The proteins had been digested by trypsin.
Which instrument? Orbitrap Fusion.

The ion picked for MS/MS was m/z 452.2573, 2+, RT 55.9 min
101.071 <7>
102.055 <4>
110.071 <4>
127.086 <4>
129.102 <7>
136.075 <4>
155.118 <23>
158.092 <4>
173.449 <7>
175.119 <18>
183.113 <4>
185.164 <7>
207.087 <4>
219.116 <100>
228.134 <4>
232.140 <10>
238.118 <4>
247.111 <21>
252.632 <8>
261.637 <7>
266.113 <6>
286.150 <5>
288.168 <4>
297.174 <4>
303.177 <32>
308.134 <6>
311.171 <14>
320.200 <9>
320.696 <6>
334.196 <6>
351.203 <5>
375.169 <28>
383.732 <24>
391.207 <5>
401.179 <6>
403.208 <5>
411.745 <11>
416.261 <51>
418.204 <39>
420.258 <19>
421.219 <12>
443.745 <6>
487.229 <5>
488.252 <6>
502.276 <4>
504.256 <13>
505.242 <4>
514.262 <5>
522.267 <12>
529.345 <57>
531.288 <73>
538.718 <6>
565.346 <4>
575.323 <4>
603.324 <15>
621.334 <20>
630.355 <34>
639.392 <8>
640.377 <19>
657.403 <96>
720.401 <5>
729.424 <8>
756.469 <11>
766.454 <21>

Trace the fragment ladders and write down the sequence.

Neutral mass 902.500 Da (precursor m/z 452.2573, 2+).

y ladder, starting at 19.018 for water plus a proton, read from the C-terminus:
y1 175.119: +156.101 = R
y2 232.140: +57.021 = G
y3 303.177: +71.037 = A
y4 416.261: +113.084 = L/I
y5 529.345: +113.084 = L/I
y6 657.403: +128.058 = Q
y7 756.469: +99.066 = V
Remaining mass between the last y ion and MH+: 147.04 = M(+15.99)

Series: b; read from: N-terminus; start: a proton (1.007):
b2 247.111: +246.104 = a gap, perhaps M(+15.99) + V
b3 375.169: +128.058 = Q
b4 488.252: +113.083 = L/I

We match the spectrum to M(ox)VQIIAGR, calculated mass 902.501 Da. The masses do not tell L from I, so that choice is not read from the ladders.

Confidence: 0.99
Fragment assignments:
- y1, 175.119
- y2, 232.140
- y3, 303.177
- y4, 416.261
- y5, 529.345
- y6, 657.403
- y7, 756.469
- b2, 247.111
- b3, 375.169
- b4, 488.252
- y1-NH3, 158.092
- y3-NH3, 286.150
- y6-NH3, 640.377
- b2-CH4SO, 183.113
- b3-CH4SO, 311.171
- a2, 219.116
- precursor-CH4SO++, 420.258
- precursor-NH3++, 443.745
- internal VQ, 228.134
- imm(Q), 101.071